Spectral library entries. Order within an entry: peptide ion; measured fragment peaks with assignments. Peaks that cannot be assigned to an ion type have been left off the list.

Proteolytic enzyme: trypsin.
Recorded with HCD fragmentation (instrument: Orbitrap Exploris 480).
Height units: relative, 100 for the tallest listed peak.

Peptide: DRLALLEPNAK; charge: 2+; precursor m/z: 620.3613
129.103 36 y(1)-H2O
130.087 13 y(1)-NH3
147.114 26 y(1)
212.104 19 int. PN
218.153 16 y(2)
255.110 7 b(2)-NH3
283.143 8 int. PNA
332.198 5 y(3)
411.239 5 y(4)-H2O
412.224 16 y(4)-NH3
429.249 50 y(4)
456.263 5 b(4)
538.298 6 b(10)-H2O²⁺
558.302 11 y(5)
562.844 33 y(10)²⁺
569.345 10 b(5)
611.344 18 prec-H2O²⁺
654.434 7 a(6)
682.431 21 b(6)
783.482 16 a(7)
811.471 100 b(7)
855.513 5 y(8)
968.586 5 y(9)
994.576 6 a(9)
1022.565 26 b(9)
1093.619 16 b(10)
Probability: 99%